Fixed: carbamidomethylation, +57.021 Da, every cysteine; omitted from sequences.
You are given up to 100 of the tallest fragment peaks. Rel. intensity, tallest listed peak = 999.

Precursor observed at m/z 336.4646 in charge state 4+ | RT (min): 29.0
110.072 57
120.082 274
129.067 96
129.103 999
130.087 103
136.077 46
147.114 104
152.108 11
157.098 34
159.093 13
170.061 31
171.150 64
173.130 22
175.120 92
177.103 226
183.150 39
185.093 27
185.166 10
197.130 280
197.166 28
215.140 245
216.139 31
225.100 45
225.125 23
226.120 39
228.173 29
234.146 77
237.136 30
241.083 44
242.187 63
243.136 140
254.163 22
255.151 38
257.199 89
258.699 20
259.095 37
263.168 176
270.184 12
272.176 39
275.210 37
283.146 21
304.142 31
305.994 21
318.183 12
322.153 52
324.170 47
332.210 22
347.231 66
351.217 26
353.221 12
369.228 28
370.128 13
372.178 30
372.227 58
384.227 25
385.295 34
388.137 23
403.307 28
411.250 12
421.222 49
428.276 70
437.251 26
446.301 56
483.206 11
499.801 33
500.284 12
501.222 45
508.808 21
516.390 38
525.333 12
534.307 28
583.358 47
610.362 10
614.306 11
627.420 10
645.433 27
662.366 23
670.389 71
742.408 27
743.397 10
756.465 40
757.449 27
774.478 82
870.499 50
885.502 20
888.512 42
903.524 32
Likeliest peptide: VVKLEEELKKK
Probability correct: 90%
Modifications: none; Elemental formula: C61H111N15O18; Mass error: +4.6 ppm; Matched intensity: 35%; Bonds covered: 8 of 10; From protein: Angiomotin (AMOT, Q4VCS5); Location: 586-596; Taxon: Homo sapiens; Order not fixed by the main ion series: V1-K3
What each peak is: 129.103 y1-18 | 147.114 y1 | 130.087 y1-17 | 257.199 y2-18 | 774.478 y6 | 171.150 a2 | 756.465 y6-18 | 516.390 y4 | 275.210 y2 | 385.295 y3-18 | 499.801 y8-18^2 | 903.524 y7 | 403.307 y3 | 645.433 y5 | 757.449 y6-17 | 332.210 prec-17^4 | 508.808 y8^2 | 258.699 y4^2 | 885.502 y7-18 | 627.420 y5-18

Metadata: Sampled organism(s): Homo sapiens. The proteins were cleaved with trypsin. Fragment ions were generated by HCD.